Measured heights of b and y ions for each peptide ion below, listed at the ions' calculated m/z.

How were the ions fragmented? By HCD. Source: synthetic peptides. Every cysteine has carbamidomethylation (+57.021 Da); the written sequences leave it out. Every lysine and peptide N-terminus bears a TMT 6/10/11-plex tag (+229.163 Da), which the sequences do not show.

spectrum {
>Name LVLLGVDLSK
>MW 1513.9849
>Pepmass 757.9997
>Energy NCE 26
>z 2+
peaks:
343.254 : 63 <b1>, 376.276 : 24 <y1>, 442.323 : 75 <b2>, 463.308 : 29 <y2>, 555.407 : 77 <b3>,
576.392 : 87 <y3>, 586.876 : 2 <y9 2+>, 668.491 : 95 <b4>, 691.419 : 48 <y4>, 725.512 : 27 <b5>,
790.487 : 21 <y5>, 824.581 : 32 <b6>, 847.509 : 100 <y6>, 939.608 : 53 <b7>, 960.593 : 44 <y7>,
1052.692 : 11 <b8>, 1073.677 : 39 <y8>, 1139.724 : 8 <b9>, 1172.745 : 28 <y9>
}

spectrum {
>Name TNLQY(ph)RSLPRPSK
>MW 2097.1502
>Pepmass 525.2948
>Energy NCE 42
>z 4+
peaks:
280.684 : 16 <y3 2+>, 331.218 : 15 <b1>, 358.734 : 3 <y4 2+>, 376.276 : 38 <y1>, 407.261 : 65 <y5 2+>,
445.261 : 81 <b2>, 463.308 : 42 <y2>, 463.803 : 18 <y6 2+>, 507.319 : 40 <y7 2+>, 513.606 : 20 <b10 3+>,
514.278 : 9 <y10 3+>, 543.271 : 16 <b6 2+>, 551.973 : 7 <y11 3+>, 558.345 : 40 <b3>, 560.361 : 100 <y3>,
574.968 : 8 <b12 3+>, 586.787 : 21 <b7 2+>, 589.987 : 7 <y12 3+>, 643.329 : 30 <b8 2+>, 686.403 : 20 <b4>,
691.855 : 8 <b9 2+>
}

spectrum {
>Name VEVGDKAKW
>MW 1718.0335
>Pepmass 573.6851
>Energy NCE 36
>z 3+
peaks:
205.097 : 5 <y1>, 329.239 : 34 <b1>, 458.281 : 52 <b2>, 495.829 : 100 <y4 2+>, 543.832 : 11 <b6 2+>,
557.350 : 20 <b3>, 562.355 : 18 <y2>, 579.350 : 15 <b7 2+>, 581.853 : 17 <y6 2+>, 631.387 : 40 <y7 2+>,
633.392 : 12 <y3>, 695.908 : 63 <y8 2+>, 729.398 : 73 <b5>, 1162.698 : 10 <y6>
}

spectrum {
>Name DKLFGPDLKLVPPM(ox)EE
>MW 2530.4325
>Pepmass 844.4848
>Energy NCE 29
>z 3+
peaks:
345.197 : 2 <b1>, 408.273 : 2 <b3 2+>, 424.138 : 2 <y3>, 481.807 : 4 <b4 2+>, 510.318 : 3 <b5 2+>,
521.191 : 8 <y4>, 616.358 : 10 <b7 2+>, 618.244 : 85 <y5>, 672.900 : 2 <b8 2+>, 717.312 : 1 <y6>,
815.539 : 1 <b3>, 851.529 : 19 <b9 2+>, 908.071 : 41 <b10 2+>, 957.605 : 100 <b11 2+>, 962.608 : 2 <b4>,
1231.709 : 2 <b7>
}

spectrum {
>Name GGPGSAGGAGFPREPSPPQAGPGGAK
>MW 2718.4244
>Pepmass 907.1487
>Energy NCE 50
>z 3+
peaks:
287.192 : 100 <b1>, 329.708 : 4 <y5 2+>, 344.213 : 92 <b2>, 376.276 : 80 <y1>, 441.266 : 8 <b3>,
447.313 : 29 <y2>, 498.287 : 43 <b4>, 504.334 : 27 <y3>, 554.819 : 3 <y10 2+>, 561.356 : 31 <y4>,
585.319 : 87 <b5>, 649.844 : 9 <b13 2+>, 656.357 : 37 <b6>, 658.409 : 64 <y5>, 713.378 : 42 <b7>,
714.365 : 13 <b14 2+>, 715.430 : 60 <y6>, 770.399 : 81 <b8>, 786.467 : 40 <y7>, 806.407 : 4 <b16 2+>,
841.437 : 58 <b9>, 898.458 : 99 <b10>, 914.526 : 4 <y8>, 1011.578 : 21 <y9>, 1045.526 : 39 <b11>,
1108.631 : 14 <y10>
}

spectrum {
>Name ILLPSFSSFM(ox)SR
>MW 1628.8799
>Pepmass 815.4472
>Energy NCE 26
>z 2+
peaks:
175.119 : 4 <y1>, 262.151 : 2 <y2>, 343.254 : 45 <b1>, 456.338 : 44 <b2>, 531.240 : 2 <y9 2+>,
569.422 : 100 <b3>, 643.287 : 1 <y5>, 666.475 : 1 <b4>, 730.319 : 2 <y6>, 753.507 : 3 <b5>,
877.387 : 2 <y7>, 900.576 : 3 <b6>, 964.419 : 2 <y8>, 987.608 : 3 <b7>, 1061.472 : 80 <y9>,
1074.640 : 3 <b8>, 1174.556 : 19 <y10>, 1221.708 : 3 <b9>, 1287.640 : 28 <y11>, 1368.744 : 2 <b10>,
1455.776 : 2 <b11>
}

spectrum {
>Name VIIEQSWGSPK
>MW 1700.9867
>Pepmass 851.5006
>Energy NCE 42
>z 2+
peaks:
329.239 : 100 <b1>, 376.276 : 20 <y1>, 442.323 : 68 <b2>, 473.328 : 71 <y2>, 555.407 : 22 <b3>,
560.361 : 9 <y3>, 617.382 : 16 <y4>, 684.449 : 19 <b4>, 803.461 : 5 <y5>, 812.508 : 9 <b5>,
890.493 : 4 <y6>, 899.540 : 6 <b6>, 1018.552 : 2 <y7>, 1142.641 : 1 <b8>, 1147.594 : 2 <y8>
}

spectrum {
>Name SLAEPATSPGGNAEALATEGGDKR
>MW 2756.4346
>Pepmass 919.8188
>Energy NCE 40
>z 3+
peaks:
175.119 : 10 <y1>, 266.692 : 26 <y2 2+>, 317.202 : 32 <b1>, 381.227 : 4 <y5 2+>, 430.286 : 36 <b2>,
501.323 : 44 <b3>, 531.791 : 2 <y8 2+>, 532.377 : 56 <y2>, 588.333 : 3 <y9 2+>, 623.851 : 2 <y10 2+>,
630.366 : 100 <b4>, 688.373 : 3 <y11 2+>, 704.425 : 1 <y4>, 727.419 : 10 <b5>, 761.447 : 14 <y5>,
798.456 : 20 <b6>, 886.460 : 6 <y16 2+>, 890.489 : 4 <y6>, 899.504 : 14 <b7>, 986.536 : 14 <b8>,
991.537 : 10 <y7>, 1062.574 : 14 <y8>, 1064.545 : 3 <y20 2+>, 1140.610 : 2 <b10>, 1175.658 : 8 <y9>,
1246.695 : 10 <y10>, 1375.738 : 4 <y11>, 1446.775 : 4 <y12>, 1617.839 : 2 <y14>, 1674.861 : 3 <y15>,
1771.914 : 6 <y16>
}

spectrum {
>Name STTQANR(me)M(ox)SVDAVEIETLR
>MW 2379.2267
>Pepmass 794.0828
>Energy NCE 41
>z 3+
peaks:
175.119 : 100 <y1>, 288.203 : 17 <y2>, 317.202 : 28 <b1>, 389.251 : 43 <y3>, 418.250 : 25 <b2>,
501.780 : 11 <b7 2+>, 518.293 : 13 <y4>, 519.298 : 33 <b3>, 631.377 : 44 <y5>, 647.356 : 49 <b4>,
718.393 : 42 <b5>, 725.862 : 14 <b11 2+>, 760.420 : 16 <y6>, 832.436 : 37 <b6>, 859.488 : 16 <y7>,
930.525 : 80 <y8>, 1045.552 : 34 <y9>, 1144.621 : 25 <y10>, 1231.653 : 34 <y11>
}

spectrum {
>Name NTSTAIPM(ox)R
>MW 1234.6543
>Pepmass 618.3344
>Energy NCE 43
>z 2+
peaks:
175.119 : 64 <y1>, 344.213 : 23 <b1>, 445.261 : 13 <b2>, 532.291 : 13 <y4>, 633.341 : 41 <b4>,
704.376 : 100 <y6>, 817.462 : 44 <b6>
}

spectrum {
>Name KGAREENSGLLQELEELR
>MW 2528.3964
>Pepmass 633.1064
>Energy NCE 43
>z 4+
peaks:
175.119 : 28 <y1>, 288.203 : 35 <y2>, 294.218 : 1 <b1 2+>, 358.247 : 1 <b3 2+>, 377.229 : 2 <b6 3+>,
417.246 : 18 <y3>, 436.298 : 3 <b4 2+>, 444.254 : 8 <b8 3+>, 463.261 : 38 <b9 3+>, 500.819 : 2 <b5 2+>,
500.956 : 11 <b10 3+>, 538.651 : 2 <b11 3+>, 546.288 : 21 <y4>, 565.340 : 7 <b6 2+>, 581.337 : 2 <b12 3+>,
587.428 : 1 <b1>, 622.362 : 7 <b7 2+>, 659.372 : 34 <y5>, 665.878 : 13 <b8 2+>, 694.388 : 100 <b9 2+>,
750.930 : 40 <b10 2+>, 788.415 : 27 <y6>, 807.472 : 9 <b11 2+>, 871.502 : 5 <b12 2+>, 916.473 : 19 <y7>,
936.023 : 2 <b13 2+>, 1029.557 : 7 <y8>, 1387.769 : 1 <b9>
}

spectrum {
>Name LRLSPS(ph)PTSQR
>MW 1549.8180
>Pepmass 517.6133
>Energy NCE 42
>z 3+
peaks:
175.119 : 90 <y1>, 250.181 : 60 <b2 2+>, 294.659 : 9 <y5 2+>, 303.178 : 10 <y2>, 306.723 : 7 <b3 2+>,
343.254 : 22 <b1>, 350.239 : 49 <b4 2+>, 390.210 : 19 <y3>, 398.766 : 9 <b5 2+>, 499.355 : 5 <b2>,
588.310 : 100 <y5>, 699.471 : 3 <b4>
}

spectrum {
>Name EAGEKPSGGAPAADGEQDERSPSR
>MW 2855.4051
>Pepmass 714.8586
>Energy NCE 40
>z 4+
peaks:
175.119 : 38 <y1>, 262.151 : 4 <y2>, 301.672 : 26 <y5 2+>, 359.204 : 42 <y3>, 366.193 : 96 <y6 2+>,
423.707 : 5 <y7 2+>, 430.250 : 10 <b2>, 446.236 : 26 <y4>, 487.290 : 44 <b5 2+>, 487.736 : 10 <y8 2+>,
535.816 : 2 <b6 2+>, 552.257 : 1 <y9 2+>, 579.332 : 7 <b7 2+>, 580.768 : 100 <y10 2+>, 602.337 : 4 <y5>,
607.843 : 6 <b8 2+>, 616.314 : 26 <b4>, 636.353 : 37 <b9 2+>, 638.282 : 3 <y11 2+>, 671.872 : 64 <b10 2+>,
673.800 : 1 <y12 2+>, 709.319 : 2 <y13 2+>, 720.398 : 4 <b11 2+>, 731.379 : 10 <y6>, 747.707 : 4 <y20 3+>,
755.917 : 17 <b12 2+>, 757.845 : 11 <y14 2+>, 791.435 : 9 <b13 2+>, 793.364 : 2 <y15 2+>, 804.399 : 3 <b20 3+>,
809.728 : 2 <y22 3+>, 821.874 : 2 <y16 2+>, 833.410 : 4 <b21 3+>, 846.406 : 2 <y7>, 848.949 : 27 <b14 2+>,
877.460 : 9 <b15 2+>, 893.901 : 4 <y18 2+>, 894.772 : 10 <b23 3+>, 941.981 : 5 <b16 2+>, 942.428 : 21 <y19 2+>,
973.572 : 6 <b5>, 1063.524 : 5 <b18 2+>, 1128.045 : 2 <b19 2+>, 1160.529 : 7 <y10>, 1342.737 : 4 <b10>
}